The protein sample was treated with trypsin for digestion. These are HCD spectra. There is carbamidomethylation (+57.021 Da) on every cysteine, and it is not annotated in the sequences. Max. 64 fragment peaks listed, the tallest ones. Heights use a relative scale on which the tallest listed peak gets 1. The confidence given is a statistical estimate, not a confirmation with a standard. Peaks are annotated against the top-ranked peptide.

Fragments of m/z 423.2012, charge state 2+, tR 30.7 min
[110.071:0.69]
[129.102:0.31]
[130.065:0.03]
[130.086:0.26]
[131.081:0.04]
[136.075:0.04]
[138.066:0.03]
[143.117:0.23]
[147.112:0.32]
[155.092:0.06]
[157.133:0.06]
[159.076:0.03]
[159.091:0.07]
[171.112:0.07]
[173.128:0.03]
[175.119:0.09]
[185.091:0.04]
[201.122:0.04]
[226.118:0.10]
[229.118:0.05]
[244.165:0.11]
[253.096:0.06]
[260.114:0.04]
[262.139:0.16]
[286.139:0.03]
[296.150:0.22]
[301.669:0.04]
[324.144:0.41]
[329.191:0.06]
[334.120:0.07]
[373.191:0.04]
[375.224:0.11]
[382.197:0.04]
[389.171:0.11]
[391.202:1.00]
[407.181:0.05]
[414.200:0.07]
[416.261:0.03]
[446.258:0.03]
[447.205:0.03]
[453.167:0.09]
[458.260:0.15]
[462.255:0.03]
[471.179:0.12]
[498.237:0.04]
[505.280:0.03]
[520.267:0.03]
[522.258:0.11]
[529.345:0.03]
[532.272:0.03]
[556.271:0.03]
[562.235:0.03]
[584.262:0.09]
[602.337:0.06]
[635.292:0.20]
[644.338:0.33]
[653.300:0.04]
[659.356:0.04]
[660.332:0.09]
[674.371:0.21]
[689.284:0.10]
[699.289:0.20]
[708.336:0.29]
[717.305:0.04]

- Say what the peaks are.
  147.112 y1 +K; 262.139 y2 +D; 375.224 y3 +L; 522.258 y4 +M[+15.9949]; 708.336 y5 +W; 324.144 b2 +HW; 471.179 b3 +M[+15.9949]; 584.262 b4 +L; 699.289 b5 +D; 129.102 y1-H2O; 130.086 y1-NH3; 458.260 y4-CH4SO; 644.338 y5-CH4SO; 407.181 b3-CH4SO; 453.167 b3-H2O; 520.267 b4-CH4SO; 635.292 b5-CH4SO; 296.150 a2; 556.271 a4; 391.202 precursor-CH4SO++; 414.200 precursor-H2O++; 201.122 LD-CO internal; 229.118 LD internal; 334.120 WM[+15.9949] internal; 447.205 WM[+15.9949]L internal; 562.235 WM[+15.9949]LD internal; 110.071 imm H; 159.091 imm W

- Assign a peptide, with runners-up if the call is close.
  - HWM[+15.9949]LDK 99%

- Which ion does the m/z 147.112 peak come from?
  At m/z 147.112: y1, corresponding to the last residue (K), charge 1+.

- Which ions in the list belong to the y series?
  y1, y2, y3, y4 and y5.